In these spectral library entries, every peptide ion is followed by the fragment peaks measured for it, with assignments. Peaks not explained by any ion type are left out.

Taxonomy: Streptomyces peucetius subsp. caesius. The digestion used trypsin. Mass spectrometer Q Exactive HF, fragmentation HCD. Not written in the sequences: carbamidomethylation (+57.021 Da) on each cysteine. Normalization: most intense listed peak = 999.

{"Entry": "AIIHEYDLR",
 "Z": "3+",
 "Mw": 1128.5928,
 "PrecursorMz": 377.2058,
 "mz_values": [86.097,110.072,136.075,157.134,175.118,223.155,249.098,251.151,267.108,271.177,288.203,380.193,403.230,416.701,545.196,566.292,695.337,832.393],
 "intensity_values": [920,530,49,538,211,75,84,221,146,68,999,68,55,345,183,126,348,64],
 "ann": ["imm L/I","imm H","imm Y","a2+","y1+","internal-IH-CO","internal-HE-H2O","internal-IH","internal-HE","y2-NH3+","y2+","internal-IHE","y3+","y6++","internal-HEYD","y4+","y5+","y6+"]}
How sure: high

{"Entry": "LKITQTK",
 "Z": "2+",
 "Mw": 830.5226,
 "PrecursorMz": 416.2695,
 "mz_values": [74.061,84.045,84.081,86.097,101.071,129.103,130.087,147.114,242.186,248.161,351.213,358.208,359.196,359.726,376.222,477.268,572.343,590.351,718.447],
 "intensity_values": [30,39,224,260,28,999,38,53,92,81,82,28,42,112,30,109,25,196,28],
 "ann": ["imm T","imm Q-NH3","imm K-NH3","imm L/I","imm Q","y1-H2O+","y1-NH3+","y1+","b2+","y2+","y6-NH3++","y3-H2O+","y3-NH3+","y6++","y3+","y4+","y5-H2O+","y5+","y6+"]}
How sure: high

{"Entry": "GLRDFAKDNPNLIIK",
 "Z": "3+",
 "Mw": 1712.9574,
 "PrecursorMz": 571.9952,
 "mz_values": [120.081,129.103,129.113,130.087,143.118,147.113,187.144,212.104,260.197,325.188,349.234,373.284,438.272,442.242,443.235,452.238,589.309,606.298,614.808,632.351,660.346,662.338,671.348,697.464,727.892,788.445,811.499,903.467,926.534,1017.513],
 "intensity_values": [173,999,97,441,194,466,529,285,265,296,75,93,144,137,110,161,155,108,105,185,360,72,256,159,88,122,78,151,108,179],
 "ann": ["imm F","y1-H2O+","imm R","y1-NH3+","a2+","y1+","y3++","internal-NP","y2+","internal-PNL","y6++","y3+","internal-PNLI","b4+","b8-H2O++","b8++","b5+","b11-NH3++","b11++","a6+","b6+","b12-H2O++","b12++","y6+","b13++","b7+","y7+","b8+","y8+","b9+"]}
How sure: high